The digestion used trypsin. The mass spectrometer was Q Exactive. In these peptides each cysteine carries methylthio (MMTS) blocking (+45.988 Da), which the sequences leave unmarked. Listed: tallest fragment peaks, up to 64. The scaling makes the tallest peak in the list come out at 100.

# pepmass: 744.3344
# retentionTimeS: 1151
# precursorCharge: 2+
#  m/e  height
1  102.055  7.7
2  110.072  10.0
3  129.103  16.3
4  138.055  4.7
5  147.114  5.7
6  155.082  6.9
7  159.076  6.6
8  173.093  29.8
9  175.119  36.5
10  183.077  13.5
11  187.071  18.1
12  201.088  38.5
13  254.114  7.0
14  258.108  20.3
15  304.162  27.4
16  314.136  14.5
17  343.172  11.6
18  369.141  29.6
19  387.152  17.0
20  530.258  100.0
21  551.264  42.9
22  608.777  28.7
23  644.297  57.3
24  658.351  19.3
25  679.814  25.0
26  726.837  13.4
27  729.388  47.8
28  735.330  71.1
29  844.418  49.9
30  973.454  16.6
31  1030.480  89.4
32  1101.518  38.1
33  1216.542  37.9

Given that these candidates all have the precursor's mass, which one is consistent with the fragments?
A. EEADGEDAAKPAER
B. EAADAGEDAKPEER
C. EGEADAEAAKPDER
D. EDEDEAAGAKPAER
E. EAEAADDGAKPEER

EAADAGEDAKPEER, listed as B. Compare the matched b and y ions: 3 for A, 16 for B, 7 for C, 3 for D and 8 for E.

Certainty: firm, 99%
Peak assignments:
530.26  y4
1030.48  y9
735.33  p-H2O++
644.30  y12++
844.42  y7
729.39  y6
551.26  y10++
201.09  b2
1101.52  y10
1216.54  y11
175.12  y1
173.09  a2
369.14  b4-H2O
608.78  y11++
304.16  y2
679.81  y13++
258.11  int(AAD)
658.35  y5
187.07  int(AD)
387.15  b4
973.45  y8
183.08  b2-H2O
102.06  a1
254.11  b3-H2O
159.08  int(AD-CO)